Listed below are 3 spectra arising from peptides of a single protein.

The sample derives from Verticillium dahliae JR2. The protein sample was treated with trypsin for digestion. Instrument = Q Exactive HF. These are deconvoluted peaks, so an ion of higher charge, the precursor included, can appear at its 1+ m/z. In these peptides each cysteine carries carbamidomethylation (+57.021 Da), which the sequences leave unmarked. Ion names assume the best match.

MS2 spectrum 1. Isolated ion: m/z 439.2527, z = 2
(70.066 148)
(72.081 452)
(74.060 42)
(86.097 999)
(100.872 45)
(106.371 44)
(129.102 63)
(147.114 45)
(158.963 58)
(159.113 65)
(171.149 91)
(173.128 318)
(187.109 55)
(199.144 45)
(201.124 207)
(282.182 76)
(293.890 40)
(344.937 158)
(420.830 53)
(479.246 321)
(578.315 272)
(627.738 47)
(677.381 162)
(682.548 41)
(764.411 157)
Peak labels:
* 147.114 = y1 +K
* 479.246 = y5
* 578.315 = y6 +V
* 677.381 = y7 +V
* 764.411 = y8 +S
* 201.124 = b2 +LS
* 129.102 = y1-H2O
* 282.182 = b3-H2O
* 173.128 = a2
* 159.113 = int SV-CO
* 171.149 = int VV-CO
* 187.109 = int SV
* 199.144 = int VV
* 72.081 = imm(V)
* 86.097 = imm(L/I)
Call: LSVVSSSAK
Chance of being right: 0.99

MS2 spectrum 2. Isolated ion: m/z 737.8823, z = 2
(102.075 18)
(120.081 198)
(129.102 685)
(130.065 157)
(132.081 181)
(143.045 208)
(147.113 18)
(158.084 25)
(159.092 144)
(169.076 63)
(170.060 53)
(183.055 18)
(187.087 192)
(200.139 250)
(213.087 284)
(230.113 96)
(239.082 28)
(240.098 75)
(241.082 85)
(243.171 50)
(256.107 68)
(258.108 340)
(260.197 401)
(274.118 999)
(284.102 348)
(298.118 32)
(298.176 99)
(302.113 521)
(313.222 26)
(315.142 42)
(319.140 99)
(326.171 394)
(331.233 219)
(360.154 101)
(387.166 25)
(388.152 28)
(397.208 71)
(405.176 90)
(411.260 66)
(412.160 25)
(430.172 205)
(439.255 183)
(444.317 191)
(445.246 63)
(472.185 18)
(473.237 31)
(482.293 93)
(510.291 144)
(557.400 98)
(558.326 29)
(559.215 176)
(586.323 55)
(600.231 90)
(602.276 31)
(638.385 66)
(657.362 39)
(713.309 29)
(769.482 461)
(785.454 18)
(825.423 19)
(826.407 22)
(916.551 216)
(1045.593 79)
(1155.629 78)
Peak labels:
* 260.197 = y2 +KL
* 331.233 = y3 +A
* 444.317 = y4 +L
* 557.400 = y5 +I
* 769.482 = y7 +PD
* 916.551 = y8 +F
* 1045.593 = y9 +E
* 302.113 = b2 +DW
* 430.172 = b3 +Q
* 559.215 = b4 +E
* 243.171 = y2-NH3
* 313.222 = y3-H2O
* 284.102 = b2-H2O
* 412.160 = b3-H2O
* 274.118 = a2
* 200.139 = int AK
* 213.087 = int PD
* 230.113 = int QE-CO
* 240.098 = int QE-H2O
* 258.108 = int QE
* 326.171 = int PDI
* 360.154 = int FPD
* 387.166 = int QEF-H2O
* 405.176 = int QEF
* 439.255 = int PDIL
* 473.237 = int FPDI
* 510.291 = int PDILA
* 638.385 = int PDILAK
* 120.081 = imm(F)
* 159.092 = imm(W)
Call: DWQEFPDILAKL
Chance of being right: 0.99

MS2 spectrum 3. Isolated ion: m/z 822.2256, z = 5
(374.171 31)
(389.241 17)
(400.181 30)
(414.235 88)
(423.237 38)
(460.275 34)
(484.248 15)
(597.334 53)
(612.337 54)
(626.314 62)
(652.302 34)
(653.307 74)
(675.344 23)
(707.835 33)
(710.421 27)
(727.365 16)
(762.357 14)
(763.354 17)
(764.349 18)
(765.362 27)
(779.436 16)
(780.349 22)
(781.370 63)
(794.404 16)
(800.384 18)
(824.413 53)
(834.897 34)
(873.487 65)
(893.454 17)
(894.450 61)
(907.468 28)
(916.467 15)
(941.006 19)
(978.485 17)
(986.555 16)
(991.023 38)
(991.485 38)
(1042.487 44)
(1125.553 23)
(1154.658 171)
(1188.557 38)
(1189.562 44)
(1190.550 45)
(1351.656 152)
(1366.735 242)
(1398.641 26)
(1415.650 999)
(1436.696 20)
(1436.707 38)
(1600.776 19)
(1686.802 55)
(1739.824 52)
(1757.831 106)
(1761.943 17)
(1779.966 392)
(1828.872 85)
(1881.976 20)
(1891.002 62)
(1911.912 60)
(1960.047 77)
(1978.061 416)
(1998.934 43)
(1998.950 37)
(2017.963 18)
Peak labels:
* 389.241 = y3 +LEK
* 460.275 = y4 +A
* 597.334 = y5 +H
* 710.421 = y6 +L
* 873.487 = y7 +Y
* 986.555 = y8 +I
* 1154.658 = y10 +PA
* 1366.735 = y12 +PD
* 1779.966 = y16
* 941.006 = y17^2+ +T
* 1978.061 = y18 +P
* 400.181 = b4
* 675.344 = b6 +KF
* 1436.707 = b12
* 800.384 = b13^2+ +Y
* 1686.802 = b14 +S
* 1757.831 = b15 +A
* 1828.872 = b16 +A
* 1761.943 = y16-H2O
* 1960.047 = y18-H2O
* 834.897 = b14-H2O^2+
* 1739.824 = b15-H2O
* 1911.912 = b17-H2O
* 1998.950 = b18-H2O
* 414.235 = int PTSK
* 423.237 = int KFF
* 612.337 = int PTPTSK
* 626.314 = int PTSKPD
Call: VGQDKFFKEEEVYSAATSLPTPTSKPDPAIYLHALEK
Chance of being right: 0.99

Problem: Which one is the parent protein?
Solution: HAD-superfamily hydrolase (BJF96_g6066, A0A2J8D7C1).

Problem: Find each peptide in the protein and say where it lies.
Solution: LSVVSSSAK (117-125), VGQDKFFKEEEVYSAATSLPTPTSKPDPAIYLHALEK (135-171), DWQEFPDILAKL (229-240).

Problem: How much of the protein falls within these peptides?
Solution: 58/240 residues (24%).